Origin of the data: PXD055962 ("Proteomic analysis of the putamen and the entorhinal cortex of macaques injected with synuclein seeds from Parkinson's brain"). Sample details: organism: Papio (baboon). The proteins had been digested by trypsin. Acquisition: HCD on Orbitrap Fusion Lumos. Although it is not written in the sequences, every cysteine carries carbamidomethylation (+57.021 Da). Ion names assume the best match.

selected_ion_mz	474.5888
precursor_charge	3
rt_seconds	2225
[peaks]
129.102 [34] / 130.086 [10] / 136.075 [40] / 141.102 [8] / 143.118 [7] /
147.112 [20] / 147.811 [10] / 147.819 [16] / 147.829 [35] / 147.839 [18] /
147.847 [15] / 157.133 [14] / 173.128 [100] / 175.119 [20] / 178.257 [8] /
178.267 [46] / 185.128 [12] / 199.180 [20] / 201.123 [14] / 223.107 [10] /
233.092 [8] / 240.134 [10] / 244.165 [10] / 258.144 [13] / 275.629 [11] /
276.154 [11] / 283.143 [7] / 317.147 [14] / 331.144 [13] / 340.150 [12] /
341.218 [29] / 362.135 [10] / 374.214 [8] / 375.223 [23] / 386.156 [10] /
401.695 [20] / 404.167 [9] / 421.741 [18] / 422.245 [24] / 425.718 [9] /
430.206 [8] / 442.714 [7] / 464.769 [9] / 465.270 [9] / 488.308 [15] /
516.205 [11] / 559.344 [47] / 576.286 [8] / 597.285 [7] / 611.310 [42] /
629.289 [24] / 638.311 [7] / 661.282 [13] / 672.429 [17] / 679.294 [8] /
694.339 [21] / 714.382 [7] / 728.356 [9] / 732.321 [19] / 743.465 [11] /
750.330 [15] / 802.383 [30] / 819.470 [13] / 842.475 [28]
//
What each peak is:
147.11 y1
276.15 y2
375.22 y3
488.31 y4
559.34 y5
672.43 y6
743.47 y7
404.17 b3
679.29 b5
340.15 b5++
750.33 b6
129.10 y1-H2O
130.09 y1-NH3
258.14 y2-H2O
386.16 b3-H2O
661.28 b5-H2O
331.14 b5-H2O++
732.32 b6-H2O
What it could be:
* EHHFQAIALVEK [0.99]
Modifications: none
Formula: C65H100N18O18
Theoretical neutral mass: 1420.7463 Da
Precursor mass error: -1.2 ppm
Backbone bonds with an ion: 8 of 11
Protein: Aldo-keto reductase family 7 member A2 (AKR7A2, A0A2I3MZM8)
Location: 267-278